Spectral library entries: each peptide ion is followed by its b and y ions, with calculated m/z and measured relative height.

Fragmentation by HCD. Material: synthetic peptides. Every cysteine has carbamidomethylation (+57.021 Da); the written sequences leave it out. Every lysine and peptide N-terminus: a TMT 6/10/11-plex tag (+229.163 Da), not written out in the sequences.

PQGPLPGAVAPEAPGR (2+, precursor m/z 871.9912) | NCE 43
175.119 410 y1
232.140 40 y2
327.223 40 b1
329.193 460 y3
400.230 999 y4
455.282 689 b2
511.275 10 y11++
512.303 569 b3
529.273 30 y5
609.356 90 b4
626.326 320 y6
697.363 160 y7
722.440 549 b5
796.431 60 y8
867.468 30 y9
876.514 150 b7
924.490 50 y10
947.551 260 b8
1021.543 300 y11
1046.620 110 b9
1117.657 70 b10
1134.627 20 y12
1231.679 80 y13
1288.701 120 y14
1416.759 20 y15
1568.863 40 b15

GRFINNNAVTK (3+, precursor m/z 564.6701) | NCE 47
222.150 290 b2++
287.192 40 b1
295.684 40 b3++
352.226 30 b4++
376.276 559 y1
409.248 110 b5++
443.293 80 b2
466.269 310 b6++
477.323 999 y2
495.283 10 y7++
523.291 709 b7++
558.809 190 b8++
576.392 330 y3
590.361 40 b3
608.343 30 b9++
647.429 150 y4
703.445 60 b4
761.472 40 y5
817.488 70 b5
875.515 20 y6
931.531 90 b6
989.558 10 y7
1045.574 80 b7
1116.611 40 b8

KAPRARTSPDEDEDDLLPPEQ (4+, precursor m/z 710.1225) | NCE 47
147.076 420 y1
276.119 80 y2
294.218 90 b1++
329.736 70 b2++
373.172 619 y3
380.257 20 b6+++
456.313 20 b4++
470.225 999 y4
475.301 30 b9+++
491.832 40 b5++
513.644 470 b10+++
556.658 50 b11+++
569.882 30 b6++
587.428 190 b1
595.000 290 b12+++
638.014 90 b13+++
658.465 50 b2
676.357 220 b14+++
714.699 260 b15+++
769.962 90 b10++
891.997 40 b12++
1071.545 30 b15++

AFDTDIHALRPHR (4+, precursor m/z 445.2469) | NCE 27
175.119 190 y1
296.175 480 y7+++
301.207 90 b1
333.870 500 y8+++
339.712 70 y5++
372.212 50 y9+++
375.230 569 y6++
405.895 230 y10+++
409.231 60 y3
443.760 999 y7++
448.276 170 b2
457.252 20 b10+++
500.302 340 y8++
515.264 40 b7++
535.290 50 b12+++
550.782 10 b8++
557.815 320 y9++
563.303 529 b3
608.339 120 y10++
664.350 70 b4
665.852 40 y11++
739.387 30 y12++
779.377 779 b5
892.461 120 b6

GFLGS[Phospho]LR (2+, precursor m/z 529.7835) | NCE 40
175.119 999 y1
287.192 170 b1
288.203 410 y2
434.260 420 b2
547.344 440 b3
604.366 250 b4